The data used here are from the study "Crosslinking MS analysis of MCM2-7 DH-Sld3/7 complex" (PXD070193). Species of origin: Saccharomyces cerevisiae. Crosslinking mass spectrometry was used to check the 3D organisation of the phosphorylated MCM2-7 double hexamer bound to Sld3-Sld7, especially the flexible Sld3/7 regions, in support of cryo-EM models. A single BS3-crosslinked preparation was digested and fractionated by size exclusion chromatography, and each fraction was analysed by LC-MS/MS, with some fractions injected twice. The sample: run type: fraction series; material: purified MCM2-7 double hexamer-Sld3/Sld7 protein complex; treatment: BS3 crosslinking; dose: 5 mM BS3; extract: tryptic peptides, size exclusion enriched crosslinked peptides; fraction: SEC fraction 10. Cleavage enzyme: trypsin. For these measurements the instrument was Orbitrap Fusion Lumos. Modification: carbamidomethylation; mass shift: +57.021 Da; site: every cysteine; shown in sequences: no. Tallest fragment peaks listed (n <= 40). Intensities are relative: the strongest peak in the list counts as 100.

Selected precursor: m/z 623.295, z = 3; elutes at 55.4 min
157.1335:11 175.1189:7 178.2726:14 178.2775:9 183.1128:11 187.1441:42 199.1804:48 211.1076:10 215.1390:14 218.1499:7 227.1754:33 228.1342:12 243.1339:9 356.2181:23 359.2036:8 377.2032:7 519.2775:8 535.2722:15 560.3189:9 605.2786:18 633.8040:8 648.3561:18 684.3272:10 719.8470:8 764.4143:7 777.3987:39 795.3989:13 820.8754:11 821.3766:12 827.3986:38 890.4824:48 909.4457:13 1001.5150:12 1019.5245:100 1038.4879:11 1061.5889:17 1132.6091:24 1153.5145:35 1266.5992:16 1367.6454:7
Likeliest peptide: LNSDATIDESFDHYIK, probability 99%
Mods: none; Molecular formula: C82H122N20O30; Calculated monoisotopic mass: 1866.8636 Da; Backbone bonds with an ion: 8 of 15; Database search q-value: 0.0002; From protein: Cell division control protein 6 (CDC6, P09119); Protein positions: 427-442; Taxon: Saccharomyces cerevisiae; Observed mass: 1866.863 Da; Stretches of unproven order: L1-N2, S3-D4, S10-D12, H13-K16
Fragment assignments:
y9 1153.5145
y10 1266.5992
y7 909.4457
b2 228.1342
y14²⁺ M+1 821.3766
y8 1038.4879
y14²⁺ 820.8754
y11²⁺ 684.3272
b2-NH3 211.1076
y4 560.3189
y12²⁺ 719.8470
y10²⁺ 633.8040
y11 1367.6454